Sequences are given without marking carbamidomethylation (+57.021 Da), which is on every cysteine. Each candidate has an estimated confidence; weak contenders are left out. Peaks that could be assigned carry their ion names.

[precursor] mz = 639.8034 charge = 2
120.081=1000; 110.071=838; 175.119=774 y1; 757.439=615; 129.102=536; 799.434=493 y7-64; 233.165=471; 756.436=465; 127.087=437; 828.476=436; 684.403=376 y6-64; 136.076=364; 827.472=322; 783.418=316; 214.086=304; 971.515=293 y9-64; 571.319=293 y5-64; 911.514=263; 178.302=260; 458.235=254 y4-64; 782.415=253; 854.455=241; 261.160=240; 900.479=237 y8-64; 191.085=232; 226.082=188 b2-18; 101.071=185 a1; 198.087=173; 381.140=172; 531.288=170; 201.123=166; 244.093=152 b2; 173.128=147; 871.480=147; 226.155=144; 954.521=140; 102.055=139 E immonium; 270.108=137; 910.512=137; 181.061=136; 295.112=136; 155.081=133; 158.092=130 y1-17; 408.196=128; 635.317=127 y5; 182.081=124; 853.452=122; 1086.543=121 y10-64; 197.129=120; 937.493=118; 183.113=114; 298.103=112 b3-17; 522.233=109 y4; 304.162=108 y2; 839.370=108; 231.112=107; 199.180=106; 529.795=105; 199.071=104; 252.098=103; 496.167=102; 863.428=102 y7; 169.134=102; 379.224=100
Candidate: QDATDLLM(ox)AER (strong, 90%)
Mods: oxidation on M8
Elemental formula: C51H87N15O21S
Theoretical neutral mass: 1277.5922 Da
Precursor mass error: +0.1 ppm
Matched intensity: 27%
From protein: Adapter molecule Crk (O3P69_009618, A0AAW0SWB9)
Location: 21-31
Taxon: Scylla paramamosain
Residues the ladder does not order: Q1-D2, A3-T4, D5-L6, M8-A9

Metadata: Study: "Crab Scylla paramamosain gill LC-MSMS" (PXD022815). Taxon: Scylla paramamosain. The digesting enzyme was trypsin. The instrument in this experiment was Orbitrap Fusion Lumos; ions were fragmented by HCD.